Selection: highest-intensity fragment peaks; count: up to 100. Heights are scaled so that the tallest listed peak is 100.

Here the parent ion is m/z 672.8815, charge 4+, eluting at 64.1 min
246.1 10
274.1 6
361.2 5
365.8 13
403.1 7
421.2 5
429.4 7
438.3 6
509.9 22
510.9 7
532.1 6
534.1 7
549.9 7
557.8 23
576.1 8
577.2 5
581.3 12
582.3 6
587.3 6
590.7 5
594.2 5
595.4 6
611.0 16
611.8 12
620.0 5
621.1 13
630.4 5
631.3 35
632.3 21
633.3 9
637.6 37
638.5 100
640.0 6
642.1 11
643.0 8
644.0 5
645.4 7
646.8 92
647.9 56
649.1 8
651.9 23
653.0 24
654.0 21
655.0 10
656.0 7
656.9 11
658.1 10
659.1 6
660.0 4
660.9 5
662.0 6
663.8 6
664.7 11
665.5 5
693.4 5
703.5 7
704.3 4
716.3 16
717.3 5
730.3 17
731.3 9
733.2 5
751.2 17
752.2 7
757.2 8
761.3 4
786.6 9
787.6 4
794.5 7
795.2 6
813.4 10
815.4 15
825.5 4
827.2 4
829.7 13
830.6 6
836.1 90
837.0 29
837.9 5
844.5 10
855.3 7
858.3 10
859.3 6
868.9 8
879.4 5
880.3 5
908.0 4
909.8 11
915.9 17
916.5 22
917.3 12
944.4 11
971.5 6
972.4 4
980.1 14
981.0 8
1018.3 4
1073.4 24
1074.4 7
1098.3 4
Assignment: (+57.02)-HLLPLVQC(+57.02)PTLIVHGEKDPLVPR 30%; alternatively H(+57.02)LLPLVQC(+57.02)PTLIVHGEKDPLVPR 20%
The doubt is over which residue is modified.
Neutral mass: 2687.497 Da
Ion assignments for the first candidate: 581.3 is y5; 836.1 is y15 2+; 915.9 is y16 2+; 980.1 is y17 2+; 421.2 is b3; 631.3 is b5; 730.3 is b6; 365.8 is b6 2+; 858.3 is b7; 509.9 is b8 2+; 731.3 is b6 13C; 859.3 is b7 13C

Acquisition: The sample: material: liver. The enzyme used for digestion was trypsin. Tandem mass spectra were obtained by CID. Fragments were measured at unit resolution, so match them within 0.5 m/z.